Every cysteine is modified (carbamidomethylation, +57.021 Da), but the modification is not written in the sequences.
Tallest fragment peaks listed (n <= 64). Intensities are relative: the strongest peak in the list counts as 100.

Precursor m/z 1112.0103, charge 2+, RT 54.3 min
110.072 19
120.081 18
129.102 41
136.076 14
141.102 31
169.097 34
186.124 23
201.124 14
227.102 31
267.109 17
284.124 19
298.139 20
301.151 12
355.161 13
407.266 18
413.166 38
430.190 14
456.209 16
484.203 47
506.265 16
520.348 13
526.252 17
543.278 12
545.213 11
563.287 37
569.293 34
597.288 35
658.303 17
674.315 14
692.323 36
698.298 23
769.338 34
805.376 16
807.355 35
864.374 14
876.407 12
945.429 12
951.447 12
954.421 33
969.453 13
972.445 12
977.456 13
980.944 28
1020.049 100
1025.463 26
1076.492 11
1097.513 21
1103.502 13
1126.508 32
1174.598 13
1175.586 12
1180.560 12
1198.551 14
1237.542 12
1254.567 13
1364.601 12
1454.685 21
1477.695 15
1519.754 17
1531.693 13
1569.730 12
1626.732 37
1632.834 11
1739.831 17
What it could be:
1. APEGELGDSLQTAFDEGKDLM: confident
Molecular formula: C94H147N23O37S
Monoisotopic mass: 2222.0049 Da
Explained intensity: 66%
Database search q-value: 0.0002
Protein: Eukaryotic translation initiation factor 5A-1 (HYP2, P23301)
Species: Saccharomyces cerevisiae
Precursor neutral mass: 2222.006 Da
Termini: one end was not made by the enzyme
Order taken from the database: G7-D8, S9-L10, K18-D19, L20-M21
Ion assignments:
m/z 120.081: Imm-F
m/z 141.102: a2
m/z 169.097: b2
m/z 186.124: int(GK)
m/z 201.124: int(SL)
m/z 227.102: int(PE)
m/z 284.124: int(PEG)
m/z 298.139: b3
m/z 301.151: int(QTA)
m/z 355.161: b4
m/z 413.166: int(PEGE)
m/z 430.190: int(DEGK)
m/z 456.209: a5
m/z 484.203: b5
m/z 506.265: y4
m/z 526.252: int(PEGEL)
m/z 563.287: y5
m/z 569.293: a6
m/z 597.288: b6
m/z 674.315: y6-H2O
m/z 692.323: y6
m/z 769.338: b8
m/z 807.355: y7
m/z 951.447: b10-H2O
m/z 954.421: y8
m/z 969.453: b10
m/z 980.944: b19++
m/z 1025.463: y9
m/z 1076.492: y20++
m/z 1097.513: b11
m/z 1103.502: precursor-NH3++
m/z 1126.508: y10
m/z 1198.551: b12
m/z 1237.542: y11-NH3
m/z 1254.567: y11
m/z 1454.685: y13
m/z 1531.693: b15
m/z 1626.732: y15
m/z 1739.831: y16

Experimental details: The sample was taken from Saccharomyces cerevisiae. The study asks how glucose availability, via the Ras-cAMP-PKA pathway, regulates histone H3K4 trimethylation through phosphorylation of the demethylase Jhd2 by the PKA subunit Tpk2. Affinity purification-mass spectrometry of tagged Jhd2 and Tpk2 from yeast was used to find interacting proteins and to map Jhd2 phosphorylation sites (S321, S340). The sample: material: affinity-purified protein complexes from cell lysate; medium: YPD rich medium; time: grown to OD600 1.0; extract: anti-FLAG or IgG bead affinity purification, on-bead trypsin digest. Protease: trypsin. MS instrument: Q Exactive HF | fragmentation: HCD.